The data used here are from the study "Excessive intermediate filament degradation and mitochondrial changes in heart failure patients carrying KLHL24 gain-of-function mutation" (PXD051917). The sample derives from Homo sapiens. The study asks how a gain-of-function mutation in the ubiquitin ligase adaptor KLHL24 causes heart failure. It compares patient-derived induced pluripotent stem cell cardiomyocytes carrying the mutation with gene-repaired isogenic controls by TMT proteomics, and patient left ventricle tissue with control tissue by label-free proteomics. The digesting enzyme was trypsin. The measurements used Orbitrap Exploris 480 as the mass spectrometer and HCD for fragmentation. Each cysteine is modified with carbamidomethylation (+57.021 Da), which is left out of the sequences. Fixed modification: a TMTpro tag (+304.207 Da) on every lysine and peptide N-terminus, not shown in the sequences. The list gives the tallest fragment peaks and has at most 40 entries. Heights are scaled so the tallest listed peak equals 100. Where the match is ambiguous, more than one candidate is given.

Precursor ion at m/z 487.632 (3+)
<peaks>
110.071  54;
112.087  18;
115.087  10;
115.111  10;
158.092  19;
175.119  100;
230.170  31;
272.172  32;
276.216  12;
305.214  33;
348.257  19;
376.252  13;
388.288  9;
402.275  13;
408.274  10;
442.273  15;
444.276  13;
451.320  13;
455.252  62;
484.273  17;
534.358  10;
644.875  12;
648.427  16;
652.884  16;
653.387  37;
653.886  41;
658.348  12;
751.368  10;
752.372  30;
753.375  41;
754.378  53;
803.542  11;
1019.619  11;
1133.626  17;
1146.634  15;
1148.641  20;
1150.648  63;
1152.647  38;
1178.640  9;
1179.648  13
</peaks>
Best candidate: HSEPVKR (strong, 90%)
Mods: only the fixed ones; Calculated monoisotopic mass: 1459.8756 Da; Backbone bonds with an ion: 3 of 6; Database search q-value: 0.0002; Organism: Homo sapiens; Residues whose order the peaks leave open: S2-E3, P4-K6
Labelled peaks:
175.119: y1
803.542: y4
402.275: y4²⁺
1019.619: y6
442.273: b1
658.348: b3
158.092: y1-NH3
110.071: imm(H)
112.087: imm(R-NH3)
305.214: intact tag